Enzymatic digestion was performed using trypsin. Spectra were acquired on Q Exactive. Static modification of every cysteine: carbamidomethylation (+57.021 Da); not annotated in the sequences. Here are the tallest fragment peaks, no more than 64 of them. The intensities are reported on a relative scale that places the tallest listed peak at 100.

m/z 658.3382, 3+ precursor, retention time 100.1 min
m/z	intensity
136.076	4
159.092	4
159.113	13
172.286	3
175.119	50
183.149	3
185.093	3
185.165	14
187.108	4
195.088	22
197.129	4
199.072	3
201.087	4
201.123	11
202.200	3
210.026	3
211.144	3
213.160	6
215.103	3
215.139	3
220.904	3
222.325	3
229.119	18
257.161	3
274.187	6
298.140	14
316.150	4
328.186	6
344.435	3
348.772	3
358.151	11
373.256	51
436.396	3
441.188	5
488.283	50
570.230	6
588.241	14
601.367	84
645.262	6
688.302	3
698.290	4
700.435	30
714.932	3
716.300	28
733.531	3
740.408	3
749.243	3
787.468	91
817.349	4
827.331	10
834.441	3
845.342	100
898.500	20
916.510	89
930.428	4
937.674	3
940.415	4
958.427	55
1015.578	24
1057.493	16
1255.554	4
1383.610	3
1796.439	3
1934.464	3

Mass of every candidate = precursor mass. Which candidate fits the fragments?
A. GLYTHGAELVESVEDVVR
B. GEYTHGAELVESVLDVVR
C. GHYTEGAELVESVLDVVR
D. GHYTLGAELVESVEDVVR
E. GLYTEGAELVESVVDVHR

C: GHYTEGAELVESVLDVVR. For the b and y ions, the match counts are 4 for A, 15 for B, 17 for C, 6 for D and 1 for E.

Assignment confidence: firm
Peaks accounted for: 845.34: b8, 787.47: y7, 916.51: y8, 601.37: y5, 958.43: b9, 373.26: y3, 175.12: y1, 488.28: y4, 700.44: y6, 716.30: b7, 1015.58: y9, 195.09: b2, 898.50: y8-H2O, 229.12: int(VE), 1057.49: b10, 298.14: int(VES-H2O), 588.24: b5, 185.17: int(LV-CO), 159.11: int(SV-CO), 358.15: b3, 201.12: int(VE-CO), 827.33: b8-H2O, 274.19: y2, 213.16: int(LV), 570.23: b5-H2O, 645.26: b6, 328.19: int(VLD), 441.19: b4-H2O, 316.15: int(VES), 940.42: b9-H2O, 817.35: a8, 1255.55: b12-H2O, 136.08: immonium Y, 930.43: a9, 698.29: b7-H2O, 201.09: int(AE), 187.11: int(SV), 688.30: a7, 215.10: int(DV), 257.16: y2-NH3